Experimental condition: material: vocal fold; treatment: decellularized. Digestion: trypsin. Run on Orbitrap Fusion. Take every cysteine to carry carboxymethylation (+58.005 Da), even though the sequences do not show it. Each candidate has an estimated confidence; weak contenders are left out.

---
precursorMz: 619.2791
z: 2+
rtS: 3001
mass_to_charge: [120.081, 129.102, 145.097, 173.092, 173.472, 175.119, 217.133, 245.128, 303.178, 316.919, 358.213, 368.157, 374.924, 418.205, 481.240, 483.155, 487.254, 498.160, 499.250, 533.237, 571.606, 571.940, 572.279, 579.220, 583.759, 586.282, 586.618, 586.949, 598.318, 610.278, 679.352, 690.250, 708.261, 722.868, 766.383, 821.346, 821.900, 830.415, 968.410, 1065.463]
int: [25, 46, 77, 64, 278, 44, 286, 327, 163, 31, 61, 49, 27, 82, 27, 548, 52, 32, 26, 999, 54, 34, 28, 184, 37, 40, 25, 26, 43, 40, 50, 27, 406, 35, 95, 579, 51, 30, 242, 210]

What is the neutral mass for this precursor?
1236.544 Da, the result of (m/z minus 1.00728) times 2.

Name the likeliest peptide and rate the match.
ATPFIECN[Deamidated]GAR [0.99]

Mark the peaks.
175.119: y(1)
303.178: y(3)
418.205: y(4)
579.220: y(5)
708.261: y(6)
821.346: y(7)
968.410: y(8)
1065.463: y(9)
533.237: y(9)++
583.759: y(10)++
173.092: b(2)
690.250: y(6)-H2O
145.097: a(2)
610.278: precursor-H2O++
217.133: internal-PF-CO
245.128: internal-PF
358.213: internal-PFI
487.254: internal-PFIE
120.081: F immonium

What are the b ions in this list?
b2.